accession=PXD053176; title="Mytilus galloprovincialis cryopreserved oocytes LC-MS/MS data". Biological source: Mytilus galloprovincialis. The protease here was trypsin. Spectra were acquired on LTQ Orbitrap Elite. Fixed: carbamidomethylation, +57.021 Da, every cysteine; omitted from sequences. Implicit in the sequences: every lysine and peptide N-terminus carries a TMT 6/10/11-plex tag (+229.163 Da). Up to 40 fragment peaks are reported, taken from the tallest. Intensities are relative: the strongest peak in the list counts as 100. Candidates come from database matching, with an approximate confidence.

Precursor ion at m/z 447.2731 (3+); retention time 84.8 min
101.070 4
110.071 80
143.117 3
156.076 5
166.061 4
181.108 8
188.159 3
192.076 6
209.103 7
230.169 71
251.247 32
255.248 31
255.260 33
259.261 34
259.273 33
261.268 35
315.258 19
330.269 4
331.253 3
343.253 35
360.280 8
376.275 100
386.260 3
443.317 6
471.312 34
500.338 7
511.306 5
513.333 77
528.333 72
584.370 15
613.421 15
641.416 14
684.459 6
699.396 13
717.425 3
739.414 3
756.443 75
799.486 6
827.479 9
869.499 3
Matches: {"LQGLDAHK": "99%"}
Mods: only the fixed ones | Chemical formula: C54[13C]8H104N14[15N]2O16 | Precursor mass error: -3.8 ppm | Matched intensity: 73% | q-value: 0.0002 | Protein: Citrate transport protein (MGAL_10B017470, A0A8B6GQ82) | Organism: Mytilus galloprovincialis | Order not shown by the fragments: none
Annotated peaks: 101.07 is imm. Q; 110.07 is imm. H; 181.11 is internal AH-CO; 209.10 is internal AH; 230.17 is whole tag; 315.26 is a1+; 343.25 is b1+; 376.28 is y1+; 443.32 is a2+; 471.31 is b2+; 500.34 is a3+; 511.31 is b3-NH3+; 513.33 is y2+; 528.33 is b3+; 584.37 is y3+; 613.42 is a4+; 641.42 is b4+; 699.40 is y4+; 739.41 is b5-NH3+; 756.44 is b5+; 799.49 is a6+; 827.48 is b6+; 869.50 is y6+